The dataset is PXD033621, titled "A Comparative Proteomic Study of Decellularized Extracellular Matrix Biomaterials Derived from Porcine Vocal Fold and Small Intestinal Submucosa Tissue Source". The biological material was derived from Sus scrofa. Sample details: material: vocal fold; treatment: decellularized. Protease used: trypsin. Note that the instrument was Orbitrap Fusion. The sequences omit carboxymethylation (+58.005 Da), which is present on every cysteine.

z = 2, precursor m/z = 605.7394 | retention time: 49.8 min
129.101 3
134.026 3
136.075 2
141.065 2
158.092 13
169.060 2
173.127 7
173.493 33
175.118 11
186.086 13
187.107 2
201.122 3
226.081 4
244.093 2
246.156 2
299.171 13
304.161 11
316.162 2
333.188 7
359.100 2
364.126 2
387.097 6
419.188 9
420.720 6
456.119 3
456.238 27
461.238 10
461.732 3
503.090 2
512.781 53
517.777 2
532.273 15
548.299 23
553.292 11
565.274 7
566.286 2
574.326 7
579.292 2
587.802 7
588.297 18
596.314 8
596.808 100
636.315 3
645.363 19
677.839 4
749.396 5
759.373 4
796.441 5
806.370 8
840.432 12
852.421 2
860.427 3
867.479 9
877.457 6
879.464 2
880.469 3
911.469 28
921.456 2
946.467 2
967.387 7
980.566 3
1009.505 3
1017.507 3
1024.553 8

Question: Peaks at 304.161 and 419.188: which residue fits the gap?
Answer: The gap comes to 115.027. The residue that fits is aspartate (D), residue mass 115.027.

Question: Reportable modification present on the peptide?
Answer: Negative.

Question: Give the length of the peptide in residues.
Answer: Its length is 9 residues.

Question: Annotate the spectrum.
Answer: y4 at 532.273; y1-NH3 at 158.092; y2 at 304.161; y1 at 175.118; y3 at 419.188; y6 at 806.370; y7 at 967.387; b3-H2O at 387.097; b2-H2O at 226.081; b2 at 244.093

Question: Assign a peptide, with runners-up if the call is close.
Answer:
1. ENCCILDER | secure, 99%

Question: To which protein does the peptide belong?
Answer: Fibrinogen gamma chain (FGG, A0A8D1JIK3), residues 33 to 41.

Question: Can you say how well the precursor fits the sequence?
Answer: Against the calculated m/z of 605.7394, the error is 0.0 ppm.

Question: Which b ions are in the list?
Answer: b2.